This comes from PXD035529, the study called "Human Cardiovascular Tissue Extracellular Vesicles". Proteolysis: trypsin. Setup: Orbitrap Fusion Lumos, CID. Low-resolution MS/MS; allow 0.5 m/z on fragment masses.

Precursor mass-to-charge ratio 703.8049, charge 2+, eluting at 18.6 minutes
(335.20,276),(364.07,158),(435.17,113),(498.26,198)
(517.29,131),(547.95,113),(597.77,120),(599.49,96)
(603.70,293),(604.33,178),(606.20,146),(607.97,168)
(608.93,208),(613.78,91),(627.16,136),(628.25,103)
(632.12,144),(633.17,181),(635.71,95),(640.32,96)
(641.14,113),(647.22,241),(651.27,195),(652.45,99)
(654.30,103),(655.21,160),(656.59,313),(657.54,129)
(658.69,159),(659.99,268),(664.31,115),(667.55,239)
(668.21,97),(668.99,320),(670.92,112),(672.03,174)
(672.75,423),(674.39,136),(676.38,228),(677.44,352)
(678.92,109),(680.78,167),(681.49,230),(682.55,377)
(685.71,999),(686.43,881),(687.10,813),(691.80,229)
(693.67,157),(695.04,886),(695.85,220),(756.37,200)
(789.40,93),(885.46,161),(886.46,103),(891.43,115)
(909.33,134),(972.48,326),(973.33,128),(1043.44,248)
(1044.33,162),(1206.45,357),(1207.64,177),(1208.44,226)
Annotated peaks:
ion	m/z
y3	335.20
y4	498.26
y5	627.16
y6	756.37
y7	885.46
y8	972.48
y9	1043.44
y10	1206.45
y10++	603.70
b3	364.07
b4	435.17
b6	651.27
b8	909.33
b6-H2O	633.17
b8-H2O	891.43
prec-H2O++	695.04
b6 isotope	652.45
y7 isotope	886.46
y8 isotope	973.33
y9 isotope	1044.33
y10 isotope	1207.64
Top hit: SLM(diox)ASEEEYSTK (90%)
Modifications: dioxidation on M3 | Precursor error: +2.4 ppm | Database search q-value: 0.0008 | Observed mass: 1405.595 Da